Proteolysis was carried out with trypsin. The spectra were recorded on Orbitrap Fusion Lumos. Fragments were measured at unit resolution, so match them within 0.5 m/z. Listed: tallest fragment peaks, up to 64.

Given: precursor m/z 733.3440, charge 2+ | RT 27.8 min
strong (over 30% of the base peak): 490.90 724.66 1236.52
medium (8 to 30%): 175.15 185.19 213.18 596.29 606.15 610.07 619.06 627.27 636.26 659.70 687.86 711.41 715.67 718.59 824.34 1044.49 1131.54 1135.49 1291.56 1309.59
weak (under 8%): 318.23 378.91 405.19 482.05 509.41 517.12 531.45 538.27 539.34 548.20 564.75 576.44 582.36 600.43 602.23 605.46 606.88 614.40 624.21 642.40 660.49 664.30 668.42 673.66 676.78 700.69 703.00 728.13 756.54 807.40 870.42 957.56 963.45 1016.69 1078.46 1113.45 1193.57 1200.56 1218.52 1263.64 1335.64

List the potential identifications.
LVTGDRNNSSSC[+57.0215]R (0.99)

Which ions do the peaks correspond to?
{"y(1)": 175.15, "y(5)": 596.29, "y(7)": 824.34, "y(8)^2": 490.90, "y(9)^2": 548.20, "y(11)^2": 627.27, "y(12)^2": 676.78, "b(2)": 213.18, "b(6)": 642.40, "b(7)": 756.54, "b(8)": 870.42, "b(9)": 957.56, "b(10)": 1044.49, "b(11)": 1131.54, "b(12)": 1291.56, "y(2)-NH3": 318.23, "y(3)-NH3": 405.19, "y(7)-NH3": 807.40, "y(8)-NH3": 963.45, "y(9)-NH3": 1078.46, "y(10)-NH3": 1135.49, "y(11)-NH3": 1236.52, "y(12)-NH3": 1335.64, "b(11)-H2O": 1113.45, "a(2)": 185.19, "a(6)": 614.40, "a(12)": 1263.64, "prec-H2O^2": 724.66}

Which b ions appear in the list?
b2, b6, b7, b8, b9, b10, b11 and b12.

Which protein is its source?
Gap junction protein (GJA1, A0A6J0TUH9), residues 287 to 299.

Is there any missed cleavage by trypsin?
1 missed: after R6.

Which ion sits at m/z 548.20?
At m/z 548.20: y(9)^2, corresponding to the last 9 residues (DRNNSSSCR), charge 2+.